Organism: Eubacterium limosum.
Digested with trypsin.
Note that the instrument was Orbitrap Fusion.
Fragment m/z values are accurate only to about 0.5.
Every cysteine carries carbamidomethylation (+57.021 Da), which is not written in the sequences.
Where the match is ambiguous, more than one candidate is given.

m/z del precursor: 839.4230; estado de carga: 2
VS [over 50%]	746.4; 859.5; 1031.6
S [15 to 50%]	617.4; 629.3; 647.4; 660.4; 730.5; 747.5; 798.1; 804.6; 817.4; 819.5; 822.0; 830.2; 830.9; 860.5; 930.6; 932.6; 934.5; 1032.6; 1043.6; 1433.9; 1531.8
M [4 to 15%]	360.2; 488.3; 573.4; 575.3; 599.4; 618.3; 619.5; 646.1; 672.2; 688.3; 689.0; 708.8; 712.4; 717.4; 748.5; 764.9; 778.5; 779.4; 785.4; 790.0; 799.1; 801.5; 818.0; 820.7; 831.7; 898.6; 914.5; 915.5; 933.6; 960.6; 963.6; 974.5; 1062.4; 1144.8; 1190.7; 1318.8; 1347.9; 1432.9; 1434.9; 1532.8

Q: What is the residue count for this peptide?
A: Length: 15 residues.

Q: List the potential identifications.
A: MLSDSITALEEQNVK, 99%

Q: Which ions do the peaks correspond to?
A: 360.2 (y3) | 488.3 (y4) | 617.4 (y5) | 746.4 (y6) | 859.5 (y7) | 930.6 (y8) | 1031.6 (y9) | 1144.8 (y10) | 1433.9 (y13) | 717.4 (y13++) | 647.4 (b6) | 819.5 (b8) | 932.6 (b9) | 1190.7 (b11) | 1318.8 (b12) | 1432.9 (b13) | 1531.8 (b14) | 599.4 (y5-H2O) | 629.3 (b6-H2O) | 730.5 (b7-H2O) | 801.5 (b8-H2O) | 914.5 (b9-H2O) | 1043.6 (b10-H2O) | 618.3 (y5 isotope) | 747.5 (y6 isotope) | 820.7 (b8 isotope) | 860.5 (y7 isotope) | 933.6 (b9 isotope) | 1032.6 (y9 isotope) | 1434.9 (y13 isotope) | 1532.8 (b14 isotope)